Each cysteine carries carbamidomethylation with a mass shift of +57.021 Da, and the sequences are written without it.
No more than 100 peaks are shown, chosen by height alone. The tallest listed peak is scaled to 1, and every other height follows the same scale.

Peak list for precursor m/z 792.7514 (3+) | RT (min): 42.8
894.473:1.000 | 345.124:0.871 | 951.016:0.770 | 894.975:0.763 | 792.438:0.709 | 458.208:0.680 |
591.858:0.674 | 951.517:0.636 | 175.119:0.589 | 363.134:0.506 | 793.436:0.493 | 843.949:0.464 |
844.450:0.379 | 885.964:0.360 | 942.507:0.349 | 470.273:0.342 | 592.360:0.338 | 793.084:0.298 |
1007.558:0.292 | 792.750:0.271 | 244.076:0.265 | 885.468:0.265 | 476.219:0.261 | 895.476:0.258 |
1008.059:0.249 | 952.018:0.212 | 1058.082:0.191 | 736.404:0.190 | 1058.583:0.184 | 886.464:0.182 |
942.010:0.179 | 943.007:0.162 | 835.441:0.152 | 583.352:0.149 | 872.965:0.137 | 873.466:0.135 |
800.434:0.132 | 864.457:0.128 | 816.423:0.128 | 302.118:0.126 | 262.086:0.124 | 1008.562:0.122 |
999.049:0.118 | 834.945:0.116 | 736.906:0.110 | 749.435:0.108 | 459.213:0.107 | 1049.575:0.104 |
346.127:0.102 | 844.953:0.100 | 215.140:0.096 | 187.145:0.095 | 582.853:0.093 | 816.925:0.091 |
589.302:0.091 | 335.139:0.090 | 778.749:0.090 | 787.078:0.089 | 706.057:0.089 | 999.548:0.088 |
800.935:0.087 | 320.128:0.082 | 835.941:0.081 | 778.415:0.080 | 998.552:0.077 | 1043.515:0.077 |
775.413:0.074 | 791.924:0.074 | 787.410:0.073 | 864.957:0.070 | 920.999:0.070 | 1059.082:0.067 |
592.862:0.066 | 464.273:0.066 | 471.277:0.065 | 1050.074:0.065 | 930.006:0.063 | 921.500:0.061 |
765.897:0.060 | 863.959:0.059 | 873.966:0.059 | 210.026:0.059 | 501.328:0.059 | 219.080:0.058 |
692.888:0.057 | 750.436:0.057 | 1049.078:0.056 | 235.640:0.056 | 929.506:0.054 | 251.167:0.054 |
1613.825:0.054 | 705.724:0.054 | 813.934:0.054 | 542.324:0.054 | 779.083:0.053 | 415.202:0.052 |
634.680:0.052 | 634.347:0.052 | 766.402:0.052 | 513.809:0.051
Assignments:
| m/z | ion |
|---|---|
| 175.119 | y1 +R |
| 501.328 | y4 +GIR |
| 251.167 | y4++ |
| 464.273 | y8++ |
| 542.324 | y9++ +R |
| 591.858 | y10++ +V |
| 692.888 | y12++ +SD |
| 736.404 | y13++ +S |
| 800.434 | y14++ +Q |
| 843.949 | y15++ +S |
| 894.473 | y16++ +T |
| 951.016 | y17++ +L |
| 1007.558 | y18++ +L |
| 1058.082 | y19++ +T |
| 705.724 | y19+++ |
| 262.086 | b2 +(+43.01)-SM |
| 363.134 | b3 +T |
| 476.219 | b4 +L |
| 589.302 | b5 +L |
| 582.853 | y10-H2O++ |
| 834.945 | y15-H2O++ |
| 835.441 | y15-NH3++ |
| 885.468 | y16-H2O++ |
| 885.964 | y16-NH3++ |
| 942.010 | y17-H2O++ |
| 942.507 | y17-NH3++ |
| 998.552 | y18-H2O++ |
| 999.049 | y18-NH3++ |
| 1049.078 | y19-H2O++ |
| 1049.575 | y19-NH3++ |
| 244.076 | b2-H2O |
| 345.124 | b3-H2O |
| 458.208 | b4-H2O |
| 335.139 | a3 |
| 787.078 | prec-NH3+++ |
| 792.750 | prec+++ |
| 187.145 | int(TL-CO) |
| 215.140 | int(TL) |
| 346.127 | b3-H2O M+1 |
| 459.213 | b4-H2O M+1 |
| 592.360 | y10++ M+1 |
| 592.862 | y10++ M+2 |
| 706.057 | y19+++ M+1 |
| 736.906 | y13++ M+1 |
| 787.410 | prec-NH3+++ M+1 |
| 793.084 | prec+++ M+1 |
| 800.935 | y14++ M+1 |
| 835.941 | y15-NH3++ M+1 |
| 844.450 | y15++ M+1 |
| 844.953 | y15++ M+2 |
| 886.464 | y16-NH3++ M+1 |
| 894.975 | y16++ M+1 |
| 895.476 | y16++ M+2 |
| 943.007 | y17-NH3++ M+1 |
| 951.517 | y17++ M+1 |
| 952.018 | y17++ M+2 |
| 999.548 | y18-NH3++ M+1 |
| 1008.059 | y18++ M+1 |
| 1008.562 | y18++ M+2 |
| 1050.074 | y19-NH3++ M+1 |
| 1058.583 | y19++ M+1 |
| 1059.082 | y19++ M+2 |
Best candidate: (+43.01)-SMTLLTSQSSDVRPLSEGIRR (fairly confident)
PTMs: carbamylation on the N-terminus | Formula: C97H170N32O35S | Calculated mass: 2375.2227 Da | Precursor mass error: +4.1 ppm | Share of listed intensity explained: 78% | Bonds covered: 13 of 20 | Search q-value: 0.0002 | Species: Candidatus Nitrospira | Neutral mass: 2375.232 Da

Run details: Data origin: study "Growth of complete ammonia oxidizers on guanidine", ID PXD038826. The origin of the sample is Candidatus Nitrospira inopinata. Protein digestion was performed with trypsin. The spectra come from Q Exactive HF, and fragmentation was by HCD.